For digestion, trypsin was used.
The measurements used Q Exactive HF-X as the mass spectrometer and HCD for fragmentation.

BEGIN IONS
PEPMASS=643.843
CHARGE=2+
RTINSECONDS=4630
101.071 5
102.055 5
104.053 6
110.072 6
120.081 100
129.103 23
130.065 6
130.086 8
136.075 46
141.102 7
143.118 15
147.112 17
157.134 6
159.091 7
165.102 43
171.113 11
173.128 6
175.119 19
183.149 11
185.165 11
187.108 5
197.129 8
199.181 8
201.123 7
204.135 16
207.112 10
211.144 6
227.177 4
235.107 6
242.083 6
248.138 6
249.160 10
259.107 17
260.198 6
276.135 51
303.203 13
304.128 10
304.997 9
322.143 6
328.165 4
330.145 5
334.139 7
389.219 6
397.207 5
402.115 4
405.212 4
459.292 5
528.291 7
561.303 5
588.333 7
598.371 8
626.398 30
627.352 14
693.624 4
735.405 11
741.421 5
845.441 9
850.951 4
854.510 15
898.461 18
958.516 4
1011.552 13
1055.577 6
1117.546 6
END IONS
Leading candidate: FQIYFEGVVGK
Est. probability: 99%
Modifications: none
Molecular formula: C63H91N13O16
Theoretical neutral mass: 1285.6707 Da
Bond coverage: 8 of 10
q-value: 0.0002
Precursor neutral mass: 1285.671 Da
Assigned peaks: 101.071 (immonium Q) | 102.055 (immonium E) | 120.081 (immonium F) | 129.103 (y(1)-H2O) | 130.086 (y(1)-NH3) | 136.075 (immonium Y) | 147.112 (y(1)) | 187.108 (y(2)-NH3) | 204.135 (y(2)) | 248.138 (a(2)) | 259.107 (b(2)-NH3) | 276.135 (b(2)) | 303.203 (y(3)) | 334.139 (FEG internal) | 389.219 (b(3)) | 405.212 (QIY internal) | 459.292 (y(5)) | 561.303 (y(10)-H2O++) | 588.333 (y(6)) | 735.405 (y(7)) | 898.461 (y(8)) | 1011.552 (y(9))